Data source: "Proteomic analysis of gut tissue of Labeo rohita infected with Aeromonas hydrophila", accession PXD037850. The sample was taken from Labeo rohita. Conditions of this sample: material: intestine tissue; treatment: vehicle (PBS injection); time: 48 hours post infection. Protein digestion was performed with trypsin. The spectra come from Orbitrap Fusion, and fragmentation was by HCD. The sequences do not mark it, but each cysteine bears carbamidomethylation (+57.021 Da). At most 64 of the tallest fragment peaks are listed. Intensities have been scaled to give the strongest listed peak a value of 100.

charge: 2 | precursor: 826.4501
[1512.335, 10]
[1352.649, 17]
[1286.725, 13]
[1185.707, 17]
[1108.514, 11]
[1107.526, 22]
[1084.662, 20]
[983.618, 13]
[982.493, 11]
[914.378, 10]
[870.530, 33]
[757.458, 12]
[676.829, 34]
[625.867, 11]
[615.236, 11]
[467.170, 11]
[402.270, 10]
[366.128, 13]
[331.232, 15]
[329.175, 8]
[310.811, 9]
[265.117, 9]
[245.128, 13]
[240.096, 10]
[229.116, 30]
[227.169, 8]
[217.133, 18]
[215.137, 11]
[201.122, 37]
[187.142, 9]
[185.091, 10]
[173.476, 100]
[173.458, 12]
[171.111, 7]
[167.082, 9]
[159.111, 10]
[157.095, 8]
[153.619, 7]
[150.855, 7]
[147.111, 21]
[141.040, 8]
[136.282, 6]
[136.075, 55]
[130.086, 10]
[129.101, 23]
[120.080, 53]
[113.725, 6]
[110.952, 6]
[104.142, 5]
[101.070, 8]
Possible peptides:
  SDYTTTLLQQVAALK: near certain
PTMs: none
Molecular formula: C73H122N18O25
Calculated monoisotopic mass: 1650.8829 Da
Precursor error: +1.7 ppm
Share of listed intensity explained: 32%
Bond coverage: 9 of 14
Order not fixed by the main ion series: S1-Y3, Q9-V11, A13-L14
Annotated peaks: imm. Q = 101.070 | y1-H2O = 129.101 | y1-NH3 = 130.086 | imm. Y = 136.075 | y1 = 147.111 | y3 = 331.232 | b3 = 366.128 | y4 = 402.270 | b4 = 467.170 | y7 = 757.458 | y8 = 870.530 | y9 = 983.618 | y10 = 1084.662 | y11 = 1185.707